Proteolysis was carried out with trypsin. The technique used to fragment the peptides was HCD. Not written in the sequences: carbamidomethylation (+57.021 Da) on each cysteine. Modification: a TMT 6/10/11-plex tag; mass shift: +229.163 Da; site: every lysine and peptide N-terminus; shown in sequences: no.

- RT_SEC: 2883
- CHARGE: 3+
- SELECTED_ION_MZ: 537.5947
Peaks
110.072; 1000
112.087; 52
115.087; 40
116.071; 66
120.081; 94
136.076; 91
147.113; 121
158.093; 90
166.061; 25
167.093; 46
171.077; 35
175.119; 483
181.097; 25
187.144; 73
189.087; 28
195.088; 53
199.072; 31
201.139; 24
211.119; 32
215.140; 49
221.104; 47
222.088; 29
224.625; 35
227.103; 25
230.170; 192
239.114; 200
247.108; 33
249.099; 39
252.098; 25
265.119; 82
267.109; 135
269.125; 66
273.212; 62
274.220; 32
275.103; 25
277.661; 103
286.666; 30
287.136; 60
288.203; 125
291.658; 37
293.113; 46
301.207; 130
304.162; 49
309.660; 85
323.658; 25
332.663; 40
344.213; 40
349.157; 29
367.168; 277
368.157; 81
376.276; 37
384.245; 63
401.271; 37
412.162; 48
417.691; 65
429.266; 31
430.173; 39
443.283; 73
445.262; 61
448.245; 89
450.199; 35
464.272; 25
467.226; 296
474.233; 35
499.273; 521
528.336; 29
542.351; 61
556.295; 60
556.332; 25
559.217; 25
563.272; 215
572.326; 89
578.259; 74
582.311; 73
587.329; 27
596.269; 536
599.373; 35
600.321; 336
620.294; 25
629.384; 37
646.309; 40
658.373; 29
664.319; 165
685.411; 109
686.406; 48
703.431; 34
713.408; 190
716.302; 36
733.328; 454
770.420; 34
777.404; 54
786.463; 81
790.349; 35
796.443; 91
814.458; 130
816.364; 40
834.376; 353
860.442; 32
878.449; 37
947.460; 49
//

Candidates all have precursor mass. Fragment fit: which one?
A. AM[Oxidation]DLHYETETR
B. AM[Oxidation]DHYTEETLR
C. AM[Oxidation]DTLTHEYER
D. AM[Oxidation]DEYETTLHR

The answer is C, AM[Oxidation]DTLTHEYER. The counts of b and y ions that match are 4 for A, 5 for B, 16 for C and 4 for D.

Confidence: 99%
Assigned peaks: y1 175.119, y2 304.162, y3 467.226, y4 596.269, y5 733.328, y5^2 367.168, y6 834.376, y6^2 417.691, y7 947.460, y7^2 474.233, b1 301.207, b2 448.245, b3 563.272, b4 664.319, b5 777.404, b6 878.449, y1-NH3 158.093, y2-NH3 287.136, y3-NH3 450.199, y4-H2O 578.259, y5-NH3 716.302, y6-H2O 816.364, b2-CH4SO 384.245, b3-CH4SO 499.273, b4-CH4SO 600.321, b4-H2O 646.309, b5-CH4SO 713.408, b6-CH4SO 814.458, b6-H2O 860.442, a1 273.212, int(TL-CO) 187.144, int(TH-CO) 211.119, int(TL) 215.140, int(TH-H2O) 221.104, int(TH) 239.114, int(HE-H2O) 249.099, int(EY-CO) 265.119, int(HE) 267.109, int(EY-H2O) 275.103, int(EY) 293.113, int(THE) 368.157, int(HEY-H2O) 412.162, int(HEY) 430.173, int(HEYE) 559.217, imm. H 110.072, imm. R-NH3 112.087, imm. Y 136.076, cleaved tag 230.170